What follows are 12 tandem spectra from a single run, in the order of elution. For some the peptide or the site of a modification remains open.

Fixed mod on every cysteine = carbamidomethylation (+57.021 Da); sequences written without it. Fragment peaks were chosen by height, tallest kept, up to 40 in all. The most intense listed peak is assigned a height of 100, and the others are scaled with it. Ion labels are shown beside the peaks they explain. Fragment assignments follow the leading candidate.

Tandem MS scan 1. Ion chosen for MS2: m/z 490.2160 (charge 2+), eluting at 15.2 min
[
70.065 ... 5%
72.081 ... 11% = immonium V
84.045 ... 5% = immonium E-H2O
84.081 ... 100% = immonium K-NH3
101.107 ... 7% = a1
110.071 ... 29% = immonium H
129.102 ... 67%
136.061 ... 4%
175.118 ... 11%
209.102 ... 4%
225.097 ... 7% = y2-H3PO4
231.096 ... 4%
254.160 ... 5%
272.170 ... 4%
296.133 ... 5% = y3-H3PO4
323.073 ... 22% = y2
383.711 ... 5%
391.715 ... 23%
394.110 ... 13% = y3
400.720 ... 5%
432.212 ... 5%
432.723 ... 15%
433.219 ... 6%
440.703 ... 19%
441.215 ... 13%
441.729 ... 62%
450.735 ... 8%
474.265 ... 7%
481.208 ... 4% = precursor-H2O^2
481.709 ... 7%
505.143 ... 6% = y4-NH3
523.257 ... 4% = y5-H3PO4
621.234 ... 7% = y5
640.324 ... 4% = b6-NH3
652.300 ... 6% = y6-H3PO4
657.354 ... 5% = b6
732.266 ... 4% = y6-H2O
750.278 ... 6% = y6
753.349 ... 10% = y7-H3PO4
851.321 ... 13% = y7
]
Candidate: KTEVQAHS(ph), firm, 99%
Elemental formula: C37H63N12O17P | Bonds covered: 5 of 7

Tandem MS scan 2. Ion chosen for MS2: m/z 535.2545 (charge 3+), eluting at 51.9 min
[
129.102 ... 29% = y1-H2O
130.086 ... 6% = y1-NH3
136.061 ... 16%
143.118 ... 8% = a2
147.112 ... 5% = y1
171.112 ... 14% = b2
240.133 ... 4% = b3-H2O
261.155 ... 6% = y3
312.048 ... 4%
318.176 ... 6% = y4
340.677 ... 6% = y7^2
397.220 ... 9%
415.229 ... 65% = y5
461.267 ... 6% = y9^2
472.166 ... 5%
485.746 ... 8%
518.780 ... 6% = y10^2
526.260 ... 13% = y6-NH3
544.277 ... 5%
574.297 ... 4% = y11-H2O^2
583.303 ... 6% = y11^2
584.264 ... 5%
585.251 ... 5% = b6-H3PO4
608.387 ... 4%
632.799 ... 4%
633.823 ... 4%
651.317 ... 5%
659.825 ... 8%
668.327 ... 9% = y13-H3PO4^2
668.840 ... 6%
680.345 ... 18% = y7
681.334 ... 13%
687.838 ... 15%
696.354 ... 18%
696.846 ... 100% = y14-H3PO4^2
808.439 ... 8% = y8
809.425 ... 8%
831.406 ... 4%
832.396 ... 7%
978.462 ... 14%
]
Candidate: IGST(ph)EN(deam)LKHQPGGGK, good, 90%
Elemental formula: C64H107N20O26P | Bonds covered: 10 of 14

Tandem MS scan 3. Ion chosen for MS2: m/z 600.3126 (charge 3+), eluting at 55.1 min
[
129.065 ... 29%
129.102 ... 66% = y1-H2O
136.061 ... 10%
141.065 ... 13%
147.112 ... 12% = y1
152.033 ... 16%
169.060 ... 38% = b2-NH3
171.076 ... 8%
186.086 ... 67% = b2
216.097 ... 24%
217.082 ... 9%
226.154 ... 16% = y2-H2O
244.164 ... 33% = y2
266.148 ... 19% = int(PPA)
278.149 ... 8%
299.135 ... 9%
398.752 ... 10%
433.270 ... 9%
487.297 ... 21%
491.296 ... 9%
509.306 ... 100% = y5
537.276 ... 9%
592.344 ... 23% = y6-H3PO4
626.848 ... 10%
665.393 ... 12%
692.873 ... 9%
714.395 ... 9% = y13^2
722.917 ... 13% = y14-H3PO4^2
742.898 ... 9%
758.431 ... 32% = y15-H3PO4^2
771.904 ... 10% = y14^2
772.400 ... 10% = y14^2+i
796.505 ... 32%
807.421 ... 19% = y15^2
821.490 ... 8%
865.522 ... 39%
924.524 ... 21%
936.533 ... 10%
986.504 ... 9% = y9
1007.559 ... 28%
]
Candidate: GQAN(deam)ATRIPAKT(ph)PPAPK, good, 90%
Elemental formula: C75H128N23O26P | Bonds covered: 7 of 16

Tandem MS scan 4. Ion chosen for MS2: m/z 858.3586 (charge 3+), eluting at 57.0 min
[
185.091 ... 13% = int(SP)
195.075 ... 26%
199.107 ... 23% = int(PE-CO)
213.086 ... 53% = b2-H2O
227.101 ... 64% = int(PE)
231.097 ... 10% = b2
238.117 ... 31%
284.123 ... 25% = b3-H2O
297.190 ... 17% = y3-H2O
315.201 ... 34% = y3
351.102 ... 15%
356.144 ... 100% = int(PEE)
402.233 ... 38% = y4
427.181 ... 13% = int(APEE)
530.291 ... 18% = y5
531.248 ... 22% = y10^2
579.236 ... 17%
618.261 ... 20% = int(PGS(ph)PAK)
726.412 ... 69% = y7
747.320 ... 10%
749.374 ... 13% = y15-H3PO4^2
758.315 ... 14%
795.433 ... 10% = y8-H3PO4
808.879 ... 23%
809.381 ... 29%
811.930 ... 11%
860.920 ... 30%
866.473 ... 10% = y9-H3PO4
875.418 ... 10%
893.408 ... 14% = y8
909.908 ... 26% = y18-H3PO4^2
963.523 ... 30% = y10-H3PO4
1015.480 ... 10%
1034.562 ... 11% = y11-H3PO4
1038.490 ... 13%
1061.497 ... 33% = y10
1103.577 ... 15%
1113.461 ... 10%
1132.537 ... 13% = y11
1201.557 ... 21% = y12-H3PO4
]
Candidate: ETAPEEPGS(ph)PAKS(ph)APAS(ph)PVQSPAK, good, 90%
Elemental formula: C100H164N27O46P3 | Bonds covered: 8 of 23 | Protein's organism: Macaca mulatta

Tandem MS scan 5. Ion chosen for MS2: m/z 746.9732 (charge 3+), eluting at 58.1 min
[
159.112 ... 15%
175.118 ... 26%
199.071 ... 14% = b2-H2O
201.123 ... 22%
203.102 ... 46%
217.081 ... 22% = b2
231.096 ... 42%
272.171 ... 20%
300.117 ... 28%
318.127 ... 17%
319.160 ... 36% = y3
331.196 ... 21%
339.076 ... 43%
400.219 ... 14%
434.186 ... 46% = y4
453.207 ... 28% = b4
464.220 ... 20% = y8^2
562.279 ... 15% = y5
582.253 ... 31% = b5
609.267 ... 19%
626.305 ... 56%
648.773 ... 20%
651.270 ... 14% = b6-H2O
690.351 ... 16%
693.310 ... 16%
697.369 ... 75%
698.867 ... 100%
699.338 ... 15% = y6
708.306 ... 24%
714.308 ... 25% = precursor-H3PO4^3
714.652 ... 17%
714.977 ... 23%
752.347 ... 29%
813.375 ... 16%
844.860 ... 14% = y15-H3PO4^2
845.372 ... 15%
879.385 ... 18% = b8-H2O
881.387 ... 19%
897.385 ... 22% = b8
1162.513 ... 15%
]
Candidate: ESVHESIDTM(ox)S(ph)PMHKN(deam)GDK, tentative, 55%

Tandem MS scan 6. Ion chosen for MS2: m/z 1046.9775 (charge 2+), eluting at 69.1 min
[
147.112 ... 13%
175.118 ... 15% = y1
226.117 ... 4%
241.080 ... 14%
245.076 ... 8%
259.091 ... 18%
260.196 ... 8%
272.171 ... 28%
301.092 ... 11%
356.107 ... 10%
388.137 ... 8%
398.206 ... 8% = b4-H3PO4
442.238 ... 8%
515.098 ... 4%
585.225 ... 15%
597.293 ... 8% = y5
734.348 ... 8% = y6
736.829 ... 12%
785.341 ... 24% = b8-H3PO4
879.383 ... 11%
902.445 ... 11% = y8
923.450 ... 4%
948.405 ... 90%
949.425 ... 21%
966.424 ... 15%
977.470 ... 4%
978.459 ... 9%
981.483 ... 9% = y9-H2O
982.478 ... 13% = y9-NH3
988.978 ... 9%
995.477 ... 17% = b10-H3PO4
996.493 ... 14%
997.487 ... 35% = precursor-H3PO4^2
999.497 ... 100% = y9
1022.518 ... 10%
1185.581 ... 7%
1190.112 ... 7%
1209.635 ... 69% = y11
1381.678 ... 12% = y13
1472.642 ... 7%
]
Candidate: S(ph)LSQSQGDPLPPAHTGTYR via the M+1 peak, fair, 70% / SLSQS(ph)QGDPLPPAHTGTYR via the M+1 peak, speculative, 10% / SLS(ph)QSQGDPLPPAHTGTYR via the M+1 peak, speculative, 10%
Too few site-determining ions to place the modification firmly.

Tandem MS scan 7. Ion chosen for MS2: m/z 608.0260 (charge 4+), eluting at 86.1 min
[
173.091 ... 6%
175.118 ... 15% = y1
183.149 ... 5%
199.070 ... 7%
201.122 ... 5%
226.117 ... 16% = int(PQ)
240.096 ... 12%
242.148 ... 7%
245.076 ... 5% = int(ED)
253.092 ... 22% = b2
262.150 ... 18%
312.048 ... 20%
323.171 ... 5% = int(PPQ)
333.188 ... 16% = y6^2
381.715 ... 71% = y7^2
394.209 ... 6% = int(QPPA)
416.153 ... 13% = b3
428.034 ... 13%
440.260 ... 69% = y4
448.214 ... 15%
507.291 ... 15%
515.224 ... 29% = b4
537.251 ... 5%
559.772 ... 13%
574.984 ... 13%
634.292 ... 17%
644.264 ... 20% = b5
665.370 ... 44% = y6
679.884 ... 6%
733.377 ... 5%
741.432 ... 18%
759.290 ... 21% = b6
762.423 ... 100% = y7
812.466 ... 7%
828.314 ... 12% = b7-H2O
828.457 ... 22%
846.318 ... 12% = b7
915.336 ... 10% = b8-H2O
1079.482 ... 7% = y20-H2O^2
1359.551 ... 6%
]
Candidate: HDYVEDSSEGGLS(ph)PLPPQPPAR via the M+1 peak, fair, 70% / HDYVEDSS(ph)EGGLSPLPPQPPAR via the M+1 peak, speculative, 15%
Too few site-determining ions to place the modification firmly.

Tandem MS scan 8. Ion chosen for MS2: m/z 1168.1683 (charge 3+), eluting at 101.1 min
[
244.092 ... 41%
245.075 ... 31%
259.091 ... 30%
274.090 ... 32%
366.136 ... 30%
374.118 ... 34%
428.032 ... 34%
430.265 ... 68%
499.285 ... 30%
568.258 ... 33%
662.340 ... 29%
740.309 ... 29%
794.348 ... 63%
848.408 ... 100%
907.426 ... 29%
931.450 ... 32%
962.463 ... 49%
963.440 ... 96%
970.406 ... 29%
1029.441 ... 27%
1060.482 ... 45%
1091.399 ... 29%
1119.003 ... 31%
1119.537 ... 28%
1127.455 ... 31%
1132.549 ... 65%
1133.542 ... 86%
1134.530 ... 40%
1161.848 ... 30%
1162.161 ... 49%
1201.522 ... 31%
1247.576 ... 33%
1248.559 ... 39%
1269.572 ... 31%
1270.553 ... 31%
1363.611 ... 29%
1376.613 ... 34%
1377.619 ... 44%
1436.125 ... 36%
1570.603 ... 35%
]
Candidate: not identified

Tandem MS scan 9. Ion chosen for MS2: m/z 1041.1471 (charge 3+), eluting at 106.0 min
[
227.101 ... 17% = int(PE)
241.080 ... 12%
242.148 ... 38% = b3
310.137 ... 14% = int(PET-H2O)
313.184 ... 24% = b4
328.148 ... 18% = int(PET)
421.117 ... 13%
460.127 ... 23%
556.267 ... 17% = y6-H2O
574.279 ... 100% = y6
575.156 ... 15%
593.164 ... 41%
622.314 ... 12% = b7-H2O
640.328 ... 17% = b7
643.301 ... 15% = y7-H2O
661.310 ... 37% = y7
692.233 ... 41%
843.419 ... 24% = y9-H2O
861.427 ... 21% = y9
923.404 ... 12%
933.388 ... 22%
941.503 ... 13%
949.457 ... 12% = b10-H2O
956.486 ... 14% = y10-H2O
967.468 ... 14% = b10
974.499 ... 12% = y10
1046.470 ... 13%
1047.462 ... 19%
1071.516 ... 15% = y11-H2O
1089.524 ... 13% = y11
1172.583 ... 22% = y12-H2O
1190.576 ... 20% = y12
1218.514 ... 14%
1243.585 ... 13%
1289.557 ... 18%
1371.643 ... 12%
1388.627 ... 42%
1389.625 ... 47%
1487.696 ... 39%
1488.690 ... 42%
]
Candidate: AGLAPETPETPAGAS(ph)ETAQATDLSLSPGGESK via the M+1 peak, tentative, 50% / AGLAPETPETPAGASET(ph)AQATDLSLSPGGESK via the M+1 peak, speculative, 30% / AGLAPETPET(ph)PAGASETAQATDLSLSPGGESK via the M+1 peak, speculative, 5%
Too few site-determining ions to place the modification firmly.

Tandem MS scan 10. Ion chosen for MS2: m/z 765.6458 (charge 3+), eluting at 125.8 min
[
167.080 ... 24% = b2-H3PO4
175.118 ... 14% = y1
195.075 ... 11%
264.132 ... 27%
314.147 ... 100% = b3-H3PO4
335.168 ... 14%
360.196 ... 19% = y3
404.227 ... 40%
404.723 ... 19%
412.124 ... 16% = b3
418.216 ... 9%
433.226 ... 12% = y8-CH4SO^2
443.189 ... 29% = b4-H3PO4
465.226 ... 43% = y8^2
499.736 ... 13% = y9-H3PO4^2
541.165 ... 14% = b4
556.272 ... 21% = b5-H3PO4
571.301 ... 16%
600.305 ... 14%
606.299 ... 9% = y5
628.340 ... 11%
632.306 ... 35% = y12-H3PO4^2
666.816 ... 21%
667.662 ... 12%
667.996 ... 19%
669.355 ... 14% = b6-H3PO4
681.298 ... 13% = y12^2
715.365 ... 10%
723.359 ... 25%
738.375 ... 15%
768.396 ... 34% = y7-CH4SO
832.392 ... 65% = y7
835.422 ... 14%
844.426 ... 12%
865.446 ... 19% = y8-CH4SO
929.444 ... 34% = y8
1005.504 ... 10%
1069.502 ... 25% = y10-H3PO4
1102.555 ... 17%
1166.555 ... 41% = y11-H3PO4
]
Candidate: S(ph)PFEIIS(ph)PPAS(ph)PPEM(ox)VGQR, good, 95%
Elemental formula: C91H146N23O38P3S | Bonds covered: 8 of 18

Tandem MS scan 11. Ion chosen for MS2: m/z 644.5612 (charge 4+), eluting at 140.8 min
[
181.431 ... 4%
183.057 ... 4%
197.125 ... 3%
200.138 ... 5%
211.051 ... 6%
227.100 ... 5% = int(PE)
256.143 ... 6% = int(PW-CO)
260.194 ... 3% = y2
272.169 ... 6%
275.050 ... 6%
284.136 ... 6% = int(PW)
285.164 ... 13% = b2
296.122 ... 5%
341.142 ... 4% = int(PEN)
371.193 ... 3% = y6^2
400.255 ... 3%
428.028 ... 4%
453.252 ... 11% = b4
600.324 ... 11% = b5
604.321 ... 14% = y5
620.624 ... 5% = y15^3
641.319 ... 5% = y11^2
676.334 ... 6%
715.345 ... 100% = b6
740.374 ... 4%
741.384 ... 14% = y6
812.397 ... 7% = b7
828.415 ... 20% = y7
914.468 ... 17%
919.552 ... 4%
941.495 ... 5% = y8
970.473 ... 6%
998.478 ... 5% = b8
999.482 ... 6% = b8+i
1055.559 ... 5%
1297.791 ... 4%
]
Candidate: RQPAFDPWKS(ph)PENISHSEQLK via the M+1 peak, good, 95%
Elemental formula: C111H169N32O37P | Bonds covered: 12 of 20

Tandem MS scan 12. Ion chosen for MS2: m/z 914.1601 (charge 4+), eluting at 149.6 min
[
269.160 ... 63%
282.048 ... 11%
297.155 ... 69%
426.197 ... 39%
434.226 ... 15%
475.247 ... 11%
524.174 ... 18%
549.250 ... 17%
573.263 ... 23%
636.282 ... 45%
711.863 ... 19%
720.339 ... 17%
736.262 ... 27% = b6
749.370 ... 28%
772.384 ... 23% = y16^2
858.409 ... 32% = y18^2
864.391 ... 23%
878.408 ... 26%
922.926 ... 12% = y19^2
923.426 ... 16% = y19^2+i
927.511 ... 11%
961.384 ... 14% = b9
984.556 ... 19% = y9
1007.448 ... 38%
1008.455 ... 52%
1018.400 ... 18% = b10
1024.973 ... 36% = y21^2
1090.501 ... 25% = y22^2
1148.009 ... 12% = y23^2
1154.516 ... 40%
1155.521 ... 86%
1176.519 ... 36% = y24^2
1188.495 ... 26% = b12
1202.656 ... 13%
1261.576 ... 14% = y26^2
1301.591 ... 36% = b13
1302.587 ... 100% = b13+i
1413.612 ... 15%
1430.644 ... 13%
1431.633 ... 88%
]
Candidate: ARDS(ph)PEPGAGLGIGDMGFEGDMGAAGGDGELGSPLRR via the M+1 peak, good, 90%
Elemental formula: C147H235N46O57PS2 | Bonds covered: 13 of 36

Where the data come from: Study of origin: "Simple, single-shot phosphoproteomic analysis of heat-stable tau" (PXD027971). Organisms in this study: Macaca mulatta and Rattus norvegicus. Sample conditions: material: dorsolateral prefrontal cortex; time: 25.3 years of age; age group: aged; extract: heat-stable fraction, TiO2 phosphopeptide enrichment. Protease: trypsin. The mass spectrometer used for acquisition was Q Exactive.